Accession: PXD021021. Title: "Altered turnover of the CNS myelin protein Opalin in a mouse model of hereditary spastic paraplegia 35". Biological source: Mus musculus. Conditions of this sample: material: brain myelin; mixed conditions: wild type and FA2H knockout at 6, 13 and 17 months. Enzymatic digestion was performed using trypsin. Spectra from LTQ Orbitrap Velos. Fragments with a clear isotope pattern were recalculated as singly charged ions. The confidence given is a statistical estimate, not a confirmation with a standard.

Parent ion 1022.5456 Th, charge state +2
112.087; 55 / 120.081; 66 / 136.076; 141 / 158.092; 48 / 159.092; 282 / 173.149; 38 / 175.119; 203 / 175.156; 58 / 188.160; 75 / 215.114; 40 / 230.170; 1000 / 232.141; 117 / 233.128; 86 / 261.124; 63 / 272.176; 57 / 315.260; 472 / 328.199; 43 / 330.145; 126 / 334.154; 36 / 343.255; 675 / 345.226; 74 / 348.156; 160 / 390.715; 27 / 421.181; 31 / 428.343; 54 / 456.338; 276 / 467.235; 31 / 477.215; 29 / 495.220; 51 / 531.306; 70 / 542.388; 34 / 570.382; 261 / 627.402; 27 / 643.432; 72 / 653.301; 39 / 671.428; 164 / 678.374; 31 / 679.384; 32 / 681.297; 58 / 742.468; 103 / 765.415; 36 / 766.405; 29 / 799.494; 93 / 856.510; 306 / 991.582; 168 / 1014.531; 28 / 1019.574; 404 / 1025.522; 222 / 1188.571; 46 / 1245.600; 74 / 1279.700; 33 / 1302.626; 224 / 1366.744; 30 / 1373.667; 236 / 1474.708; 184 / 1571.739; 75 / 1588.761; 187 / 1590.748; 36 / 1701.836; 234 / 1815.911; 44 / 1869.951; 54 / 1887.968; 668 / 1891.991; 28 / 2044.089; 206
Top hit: [TMT6plex]-LLNTAGGYPYSFWIGR 99%
PTMs: a TMT 6/10/11-plex tag on the N-terminus; Formula: C95[13C]4H143N22[15N]O24; Calculated mass: 2043.0781 Da; Mass error: -0.7 ppm; Explained intensity: 84%; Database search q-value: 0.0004; Taxon: Mus musculus; Measured neutral mass: 2043.077 Da
Ion assignments: 112.09 is Imm-R-17 | 120.08 is Imm-F | 136.08 is Imm-Y | 158.09 is y1-17 | 159.09 is Imm-W | 175.12 is y1 | 215.11 is y2-17 | 230.17 is intact tag | 232.14 is y2 | 233.13 is YP-28 internal | 261.12 is YP internal | 315.26 is a1 | 328.20 is y3-17 | 330.15 is PYS-18 internal | 334.15 is FW internal | 343.26 is b1 | 345.23 is y3 | 348.16 is PYS internal | 428.34 is a2 | 456.34 is b2 | 531.31 is y4 | 542.39 is a3 | 570.38 is b3 | 643.43 is a4 | 671.43 is b4 | 678.37 is y5 | 742.47 is b5 | 765.42 is y6 | 799.49 is b6 | 856.51 is b7 | 991.58 is a8 | 1019.57 is b8 | 1025.52 is y8 | 1188.57 is y9 | 1245.60 is y10 | 1279.70 is b10 | 1302.63 is y11 | 1373.67 is y12 | 1474.71 is y13 | 1571.74 is y14-17 | 1588.76 is y14 | 1701.84 is y15 | 1869.95 is b15 | 2044.09 is precursor